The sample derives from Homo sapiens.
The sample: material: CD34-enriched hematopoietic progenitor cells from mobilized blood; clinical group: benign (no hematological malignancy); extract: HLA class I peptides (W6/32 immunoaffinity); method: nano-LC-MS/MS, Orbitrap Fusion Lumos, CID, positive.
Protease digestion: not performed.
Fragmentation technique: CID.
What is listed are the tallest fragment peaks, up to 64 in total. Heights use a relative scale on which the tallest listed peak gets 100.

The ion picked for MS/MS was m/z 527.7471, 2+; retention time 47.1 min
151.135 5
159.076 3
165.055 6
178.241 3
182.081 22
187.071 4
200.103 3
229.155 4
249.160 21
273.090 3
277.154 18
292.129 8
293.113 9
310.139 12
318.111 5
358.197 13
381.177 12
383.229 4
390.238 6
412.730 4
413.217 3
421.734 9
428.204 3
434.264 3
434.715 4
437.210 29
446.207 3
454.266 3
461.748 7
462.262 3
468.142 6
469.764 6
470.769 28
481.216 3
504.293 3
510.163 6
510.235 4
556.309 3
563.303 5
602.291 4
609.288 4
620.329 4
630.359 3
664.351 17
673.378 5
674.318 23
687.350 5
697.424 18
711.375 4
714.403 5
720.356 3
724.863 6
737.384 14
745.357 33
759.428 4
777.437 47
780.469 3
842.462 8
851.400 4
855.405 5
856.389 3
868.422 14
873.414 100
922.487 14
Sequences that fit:
#1 DAMKDLAQY (prob. 99%)
Molecular formula: C45H71N11O16S | Mass error: -0.4 ppm | Intensity explained: 49% | Backbone bonds with an ion: 6 of 8 | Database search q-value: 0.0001 | Source protein: Guanine nucleotide exchange factor VAV3 (VAV3, Q9UKW4) | Protein's organism: Homo sapiens | Precursor neutral mass: 1053.480 Da | Stretches of unproven order: D1-A2, D5-L6
Fragment assignments: 159.076 (a_2), 182.081 (y_1), 187.071 (b_2), 200.103 (AQ internal), 292.129 (y_2-H2O), 293.113 (y_2-NH3), 310.139 (y_2), 318.111 (b_3), 381.177 (y_3), 434.715 (y_7^2), 437.210 (b_8^2), 446.207 (b_4), 609.288 (y_5), 674.318 (b_6), 720.356 (y_6-NH3), 737.384 (y_6), 745.357 (b_7), 851.400 (y_7-NH3), 855.405 (b_8-H2O), 856.389 (b_8-NH3), 868.422 (y_7), 873.414 (b_8)
Probable co-eluting peptide: YLLTESSKL/2 at m/z 527.30, with 277.154 (b_2), 390.238 (b_3), 434.264 (y_4), 563.303 (y_5), 620.329 (b_5), 664.351 (y_6), 777.437 (y_7), 922.487 (b_8)